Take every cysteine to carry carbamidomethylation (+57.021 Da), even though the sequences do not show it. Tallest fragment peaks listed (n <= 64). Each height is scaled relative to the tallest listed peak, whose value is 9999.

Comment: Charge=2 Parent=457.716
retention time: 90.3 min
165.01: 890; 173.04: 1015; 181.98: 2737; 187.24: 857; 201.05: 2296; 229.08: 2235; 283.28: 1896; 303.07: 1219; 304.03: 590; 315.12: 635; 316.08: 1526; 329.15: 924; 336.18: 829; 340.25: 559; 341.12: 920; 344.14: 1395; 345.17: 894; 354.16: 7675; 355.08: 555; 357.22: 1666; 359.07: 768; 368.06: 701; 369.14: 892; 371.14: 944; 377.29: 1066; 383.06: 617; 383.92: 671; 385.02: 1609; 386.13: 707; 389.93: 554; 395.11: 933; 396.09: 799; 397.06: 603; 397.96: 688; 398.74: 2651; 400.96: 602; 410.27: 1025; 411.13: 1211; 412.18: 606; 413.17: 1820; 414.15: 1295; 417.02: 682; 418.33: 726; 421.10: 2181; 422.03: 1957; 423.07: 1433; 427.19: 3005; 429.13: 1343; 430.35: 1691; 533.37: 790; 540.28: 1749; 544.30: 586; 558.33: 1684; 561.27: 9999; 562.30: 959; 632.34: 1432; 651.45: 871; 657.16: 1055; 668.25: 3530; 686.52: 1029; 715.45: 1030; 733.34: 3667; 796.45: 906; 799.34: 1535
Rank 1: DIQGFATY
ID confidence: very high
Mods: none
Intensity explained: 43%
Cleavages seen: 6 of 7
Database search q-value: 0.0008
Species: Schizosaccharomyces pombe
Observed mass: 913.417 Da
Ion assignments:
165.01: 890 ?; 173.04: 1015 ?; 181.98: 2737 y1; 187.24: 857 ?; 201.05: 2296 a2; 229.08: 2235 b2; 283.28: 1896 ?; 303.07: 1219 ?; 304.03: 590 ?; 315.12: 635 ?; 316.08: 1526 ?; 329.15: 924 a3; 336.18: 829 y3-H2O; 340.25: 559 b3-NH3; 341.12: 920 ?; 344.14: 1395 ?; 345.17: 894 ?; 354.16: 7675 y3; 355.08: 555 y3 13C; 357.22: 1666 b3; 359.07: 768 ?; 368.06: 701 ?; 369.14: 892 ?; 371.14: 944 ?; 377.29: 1066 ?; 383.06: 617 ?; 383.92: 671 ?; 385.02: 1609 ?; 386.13: 707 ?; 389.93: 554 ?; 395.11: 933 ?; 396.09: 799 ?; 397.06: 603 ?; 397.96: 688 ?; 398.74: 2651 ?; 400.96: 602 ?; 410.27: 1025 ?; 411.13: 1211 ?; 412.18: 606 ?; 413.17: 1820 ?; 414.15: 1295 ?; 417.02: 682 ?; 418.33: 726 ?; 421.10: 2181 ?; 422.03: 1957 ?; 423.07: 1433 ?; 427.19: 3005 ?; 429.13: 1343 ?; 430.35: 1691 ?; 533.37: 790 ?; 540.28: 1749 y5-H2O; 544.30: 586 b5-NH3; 558.33: 1684 y5; 561.27: 9999 b5; 562.30: 959 b5 13C; 632.34: 1432 b6; 651.45: 871 ?; 657.16: 1055 ?; 668.25: 3530 ?; 686.52: 1029 ?; 715.45: 1030 ?; 733.34: 3667 b7; 796.45: 906 ?; 799.34: 1535 y7

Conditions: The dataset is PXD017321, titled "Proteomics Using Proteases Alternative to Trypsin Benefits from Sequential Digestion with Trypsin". The sample material stems from Schizosaccharomyces pombe OY26. Instrument: LTQ Orbitrap Elite (fragmentation by CID). Fragment tolerance: 0.5 m/z.